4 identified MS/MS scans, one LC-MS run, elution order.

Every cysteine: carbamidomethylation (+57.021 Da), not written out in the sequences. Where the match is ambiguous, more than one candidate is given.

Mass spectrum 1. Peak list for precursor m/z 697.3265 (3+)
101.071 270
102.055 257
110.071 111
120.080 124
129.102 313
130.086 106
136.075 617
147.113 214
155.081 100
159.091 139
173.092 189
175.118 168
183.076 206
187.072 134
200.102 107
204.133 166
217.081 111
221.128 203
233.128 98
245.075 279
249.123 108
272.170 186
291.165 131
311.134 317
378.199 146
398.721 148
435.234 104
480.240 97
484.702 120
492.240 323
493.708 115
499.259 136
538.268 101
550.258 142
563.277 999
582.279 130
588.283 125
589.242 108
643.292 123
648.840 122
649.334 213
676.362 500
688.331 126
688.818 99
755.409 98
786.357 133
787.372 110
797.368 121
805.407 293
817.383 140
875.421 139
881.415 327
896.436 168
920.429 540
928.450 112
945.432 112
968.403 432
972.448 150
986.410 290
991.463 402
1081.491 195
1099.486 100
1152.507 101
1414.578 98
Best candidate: Q(deam)AQQERDELADEIANSSGK
Assignment confidence: 0.85
Not ruled out: QAQ(deam)QERDELADEIANSSGK - 0.10
Positional isomers that this scan does not fully resolve.
Molecular formula: C83H136N26O37; Monoisotopic mass: 2088.9560 Da; Cleavages seen: 14 of 18; Protein's organism: Homo sapiens; Neutral mass: 2088.958 Da
Fragment ions for the first candidate: y1 at 147.113, y2 at 204.133, y3 at 291.165, y4 at 378.199, y5 at 492.240, y6 at 563.277, y7 at 676.362, y8 at 805.407, y9 at 920.429, y10 at 991.463, y15²⁺ at 817.383, y16²⁺ at 881.415, y17²⁺ at 945.432, b8 at 986.410, b8²⁺ at 493.708, b9 at 1099.486, b9²⁺ at 550.258, b11²⁺ at 643.292, b18²⁺ at 972.448, y1-H2O at 129.102, y1-NH3 at 130.086, b2-H2O at 183.076, b3-H2O at 311.134, b8-H2O at 968.403, b8-H2O²⁺ at 484.702, b9-H2O at 1081.491, b10-H2O at 1152.507, a1 at 102.055, a2 at 173.092, int. AD at 187.072, int. AQ at 200.102, int. DE-CO at 217.081, int. DE at 245.075, Imm-Q at 101.071

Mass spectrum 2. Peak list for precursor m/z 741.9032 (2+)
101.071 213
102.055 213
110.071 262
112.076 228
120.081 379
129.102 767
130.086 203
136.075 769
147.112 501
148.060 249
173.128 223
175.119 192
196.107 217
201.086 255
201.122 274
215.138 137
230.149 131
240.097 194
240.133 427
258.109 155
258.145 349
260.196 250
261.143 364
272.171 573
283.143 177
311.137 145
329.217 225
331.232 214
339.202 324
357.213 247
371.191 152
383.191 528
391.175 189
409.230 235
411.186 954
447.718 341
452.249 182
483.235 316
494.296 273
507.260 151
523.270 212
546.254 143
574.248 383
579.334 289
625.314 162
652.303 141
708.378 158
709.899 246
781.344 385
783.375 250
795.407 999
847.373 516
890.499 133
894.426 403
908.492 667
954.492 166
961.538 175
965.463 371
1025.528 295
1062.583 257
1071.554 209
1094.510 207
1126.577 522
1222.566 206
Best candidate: K(fo)TVTAM(ox)DVVYALK
Assignment confidence: 0.85
Not ruled out: something unlisted - 0.15
Molecular formula: C66H111N15O21S; Monoisotopic mass: 1481.7800 Da; Cleavages seen: 8 of 12; Protein's organism: Homo sapiens; Neutral mass: 1481.792 Da
Fragment ions: y1 at 147.112, y2 at 260.196, y3 at 331.232, y4 at 494.296, y8 at 954.492, y9 at 1025.528, y10 at 1126.577, b2 at 258.145, b3 at 357.213, y1-NH3 at 130.086, y8-CH4SO at 890.499, y9-CH4SO at 961.538, y10-CH4SO at 1062.583, b2-H2O at 240.133, b3-H2O at 339.202, a1 at 129.102, a2 at 230.149, a3 at 329.217, p-CH4SO²⁺ at 709.899, Imm-Y at 136.075

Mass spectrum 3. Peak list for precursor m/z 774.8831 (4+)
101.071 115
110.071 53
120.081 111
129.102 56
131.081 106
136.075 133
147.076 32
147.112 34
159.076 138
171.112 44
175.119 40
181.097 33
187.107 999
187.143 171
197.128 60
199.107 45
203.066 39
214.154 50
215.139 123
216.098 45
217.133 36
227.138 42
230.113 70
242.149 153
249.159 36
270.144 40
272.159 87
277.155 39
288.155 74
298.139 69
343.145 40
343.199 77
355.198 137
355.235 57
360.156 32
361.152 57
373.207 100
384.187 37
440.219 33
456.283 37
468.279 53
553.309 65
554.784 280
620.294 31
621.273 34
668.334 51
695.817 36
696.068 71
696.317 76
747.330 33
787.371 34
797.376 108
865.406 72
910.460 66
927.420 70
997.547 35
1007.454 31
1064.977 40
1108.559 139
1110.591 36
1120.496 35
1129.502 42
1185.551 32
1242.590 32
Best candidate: SALTIQLIQN(deam)HFVDEYDPTIEDSYRK
Assignment confidence: 0.85
Not ruled out: SALTIQLIQ(deam)NHFVDEYDPTIEDSYRK - 0.10
Positional isomers that this scan does not fully resolve.
Molecular formula: C138H210N34O47; Monoisotopic mass: 3095.5088 Da; Cleavages seen: 13 of 25; Neutral mass: 3095.503 Da
Fragment ions for the first candidate: y1 at 147.112, y4 at 553.309, y4²⁺ at 277.155, y5 at 668.334, y6 at 797.376, y7 at 910.460, y9 at 1108.559, y9²⁺ at 554.784, y14²⁺ at 865.406, y16²⁺ at 1007.454, y17²⁺ at 1064.977, y19²⁺ at 1185.551, b2 at 159.076, b3 at 272.159, b4 at 373.207, y1-H2O at 129.102, y18-NH3²⁺ at 1120.496, b4-H2O at 355.198, b5-H2O at 468.279, a2 at 131.081, int. TIQ at 343.199, int. IQL at 355.235, int. LTIQ at 456.283, Imm-Q at 101.071, Imm-H at 110.071, Imm-F at 120.081, Imm-Y at 136.075

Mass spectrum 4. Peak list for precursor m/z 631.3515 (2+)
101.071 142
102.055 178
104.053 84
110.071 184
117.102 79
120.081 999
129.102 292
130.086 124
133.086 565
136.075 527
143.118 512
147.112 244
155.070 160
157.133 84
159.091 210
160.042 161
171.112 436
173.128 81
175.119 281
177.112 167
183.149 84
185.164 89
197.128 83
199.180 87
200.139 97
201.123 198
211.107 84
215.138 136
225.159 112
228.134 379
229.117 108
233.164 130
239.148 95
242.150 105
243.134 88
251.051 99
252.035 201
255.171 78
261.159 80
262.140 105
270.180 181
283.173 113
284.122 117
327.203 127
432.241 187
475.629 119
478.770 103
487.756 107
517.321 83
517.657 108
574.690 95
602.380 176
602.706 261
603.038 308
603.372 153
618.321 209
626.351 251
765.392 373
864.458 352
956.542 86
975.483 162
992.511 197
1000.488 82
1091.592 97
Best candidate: GIVQVFWGLDK
Assignment confidence: 0.99
Molecular formula: C61H92N14O15; Monoisotopic mass: 1260.6867 Da; Cleavages seen: 8 of 10; Protein's organism: Homo sapiens; Neutral mass: 1260.688 Da
Fragment ions: y1 at 147.112, y2 at 262.140, y4 at 432.241, y5 at 618.321, y6 at 765.392, y7 at 864.458, y8 at 992.511, y9 at 1091.592, b2 at 171.112, b3 at 270.180, y1-H2O at 129.102, y1-NH3 at 130.086, y8-NH3 at 975.483, y8-H2O²⁺ at 487.756, a2 at 143.118, int. VQV at 327.203, Imm-Q at 101.071, Imm-F at 120.081, Imm-W at 159.091

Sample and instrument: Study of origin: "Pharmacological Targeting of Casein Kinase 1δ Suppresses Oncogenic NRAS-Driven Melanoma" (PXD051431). Sample origin: Homo sapiens. Recorded for this sample: material: cells; treatment: bait: FLAG-S-USP46; extract: tandem affinity purification (anti-FLAG then S-protein). Cleaved with trypsin. Tandem mass spectra were obtained on Q Exactive by means of HCD fragmentation.